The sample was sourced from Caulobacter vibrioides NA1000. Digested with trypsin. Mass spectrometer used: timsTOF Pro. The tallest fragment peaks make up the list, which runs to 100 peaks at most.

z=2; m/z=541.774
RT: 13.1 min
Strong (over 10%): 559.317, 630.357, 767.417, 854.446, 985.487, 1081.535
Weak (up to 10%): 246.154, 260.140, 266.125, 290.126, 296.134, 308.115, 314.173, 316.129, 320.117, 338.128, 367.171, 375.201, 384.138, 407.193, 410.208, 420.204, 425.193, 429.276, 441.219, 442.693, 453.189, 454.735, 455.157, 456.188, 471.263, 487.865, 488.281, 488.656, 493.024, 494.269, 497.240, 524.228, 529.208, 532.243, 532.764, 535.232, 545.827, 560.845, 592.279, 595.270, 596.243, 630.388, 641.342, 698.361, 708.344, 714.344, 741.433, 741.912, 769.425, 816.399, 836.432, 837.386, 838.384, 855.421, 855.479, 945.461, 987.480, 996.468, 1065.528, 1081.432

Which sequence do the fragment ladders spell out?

The neutral mass is 1081.533 Da for the 2+ precursor at m/z 541.774.

Take water plus a proton (19.018) as the start and read the y series from the C-terminus:
y2 246.154: +227.136 = a mass that would fit A + R, or L/I + N, or Q + V
y3 375.201: +129.047 = E
y4 488.281: +113.080 = L/I
y5 559.317: +71.036 = A
y6 630.357: +71.040 = A
y7 767.417: +137.060 = H
y8 854.446: +87.029 = S
y9 985.487: +131.041 = M
Taking the last y ion from MH+ leaves 97.05 = P

b ions read from the N-terminal end; the starting point is a proton (1.007):
b 316.129: +315.122 = a mass that would fit E + W
b 453.189: +137.060 = H
b 524.228: +71.039 = A
b 595.270: +71.042 = A
b 708.344: +113.074 = L/I
b 837.386: +129.042 = E
End of the b ladder to MH+ - H2O: 227.14 = a mass that would fit A + R, or K + V, or L/I + N, or Q + V

Combined: PMSHAALE<gap 227.136>. These steps give only the mass of each gap. Leu and Ile weigh the same, so both are written L.

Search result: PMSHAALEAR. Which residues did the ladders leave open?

227.136 = AR (calculated 227.138)
Calculated mass 1081.534 Da; observed 1081.533 Da.

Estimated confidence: 99%
Assignments: 246.154 -> y2 +AR; 375.201 -> y3 +E; 488.281 -> y4 +L; 559.317 -> y5 +A; 630.357 -> y6 +A; 767.417 -> y7 +H; 854.446 -> y8 +S; 985.487 -> y9 +M; 316.129 -> b3 +PMS; 453.189 -> b4 +H; 524.228 -> b5 +A; 595.270 -> b6 +A; 708.344 -> b7 +L; 837.386 -> b8 +E; 471.263 -> y4-17; 836.432 -> y8-18; 425.193 -> a4; 532.764 -> p-18^2+; 296.134 -> int. SHA; 367.171 -> int. SHAA